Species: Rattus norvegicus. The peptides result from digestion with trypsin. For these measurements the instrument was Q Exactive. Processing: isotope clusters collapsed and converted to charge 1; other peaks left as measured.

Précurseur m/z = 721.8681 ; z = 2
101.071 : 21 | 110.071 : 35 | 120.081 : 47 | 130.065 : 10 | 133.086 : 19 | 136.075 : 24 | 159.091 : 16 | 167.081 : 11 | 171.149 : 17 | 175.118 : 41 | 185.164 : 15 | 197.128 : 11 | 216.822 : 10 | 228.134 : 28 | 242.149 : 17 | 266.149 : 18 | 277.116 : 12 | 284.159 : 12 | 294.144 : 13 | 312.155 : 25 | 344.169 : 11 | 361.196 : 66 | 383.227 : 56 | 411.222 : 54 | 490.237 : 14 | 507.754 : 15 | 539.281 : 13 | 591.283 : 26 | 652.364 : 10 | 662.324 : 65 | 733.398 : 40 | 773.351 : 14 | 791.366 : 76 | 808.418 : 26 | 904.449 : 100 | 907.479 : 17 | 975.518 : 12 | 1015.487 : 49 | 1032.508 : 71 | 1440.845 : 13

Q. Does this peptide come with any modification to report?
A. Yes, as follows: cyclisation to pyroglutamate on the N-terminus.

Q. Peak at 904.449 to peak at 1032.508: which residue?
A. The two peaks differ by 128.059; this matches glutamine (Q), residue mass 128.059.

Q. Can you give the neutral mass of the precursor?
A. 1441.722 Da [(m/z − 1.00728) × 2].

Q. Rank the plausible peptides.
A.
  (pyro)-QSLVQLEATEWR (confidence 99%)

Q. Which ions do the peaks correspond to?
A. 175.118 y1 | 361.196 y2 | 490.237 y3 | 591.283 y4 | 662.324 y5 | 791.366 y6 | 904.449 y7 | 1032.508 y8 | 312.155 b3 | 411.222 b4 | 539.281 b5 | 652.364 b6 | 344.169 y2-NH3 | 773.351 y6-H2O | 1015.487 y8-NH3 | 507.754 y8-H2O^2 | 294.144 b3-H2O | 284.159 a3 | 383.227 a4 | 228.134 internal VQ | 242.149 internal QL | 101.071 immonium Q | 159.091 immonium W

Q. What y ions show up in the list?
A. y1, y2, y3, y4, y5, y6, y7 and y8.

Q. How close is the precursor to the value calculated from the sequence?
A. The m/z calculates to 721.8673, so the error is +1.0 ppm.